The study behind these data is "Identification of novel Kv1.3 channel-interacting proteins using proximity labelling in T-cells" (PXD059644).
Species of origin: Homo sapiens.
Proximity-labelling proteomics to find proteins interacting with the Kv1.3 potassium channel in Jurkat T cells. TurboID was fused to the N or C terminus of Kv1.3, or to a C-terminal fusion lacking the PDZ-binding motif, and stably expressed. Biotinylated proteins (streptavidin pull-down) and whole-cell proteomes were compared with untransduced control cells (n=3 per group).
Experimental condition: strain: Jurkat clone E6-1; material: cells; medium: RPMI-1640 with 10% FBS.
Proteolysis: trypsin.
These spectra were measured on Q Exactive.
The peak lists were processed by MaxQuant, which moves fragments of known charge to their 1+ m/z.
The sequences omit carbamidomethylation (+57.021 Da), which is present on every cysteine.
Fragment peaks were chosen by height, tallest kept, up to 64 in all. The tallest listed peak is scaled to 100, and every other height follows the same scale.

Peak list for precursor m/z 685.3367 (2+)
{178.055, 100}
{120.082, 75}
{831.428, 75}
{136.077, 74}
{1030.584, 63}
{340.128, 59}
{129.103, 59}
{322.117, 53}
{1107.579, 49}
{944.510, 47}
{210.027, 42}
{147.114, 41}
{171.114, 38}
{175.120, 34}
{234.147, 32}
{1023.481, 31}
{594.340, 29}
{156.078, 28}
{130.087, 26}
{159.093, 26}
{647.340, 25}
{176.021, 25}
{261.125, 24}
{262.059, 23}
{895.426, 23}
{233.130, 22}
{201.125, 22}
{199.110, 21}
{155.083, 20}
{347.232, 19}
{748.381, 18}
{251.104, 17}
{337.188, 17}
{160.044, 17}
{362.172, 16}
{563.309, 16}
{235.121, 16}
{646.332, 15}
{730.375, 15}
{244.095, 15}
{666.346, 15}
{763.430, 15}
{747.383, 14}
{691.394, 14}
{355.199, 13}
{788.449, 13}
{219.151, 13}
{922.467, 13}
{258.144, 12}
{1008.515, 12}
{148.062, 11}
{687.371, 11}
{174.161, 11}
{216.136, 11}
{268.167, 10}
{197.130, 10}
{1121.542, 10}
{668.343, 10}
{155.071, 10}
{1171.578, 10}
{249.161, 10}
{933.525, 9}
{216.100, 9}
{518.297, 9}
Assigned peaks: immonium Y = 136.077; a2 = 171.114; y1 = 175.120; b2 = 199.110; b3 = 362.172; y4 = 518.297; y5 = 647.340; y6-CH4SO = 730.375; y7-CH4SO = 831.428; y7 = 895.426; y8-CH4SO = 944.510; y8 = 1008.515; y9-CH4SO = 1107.579; y9 = 1171.578
Putative peptide: TPYLTM[Oxidation]EEITR
Estimated confidence: secure
Mods: oxidation on M6
Monoisotopic mass: 1368.6595 Da
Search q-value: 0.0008
Organism: Homo sapiens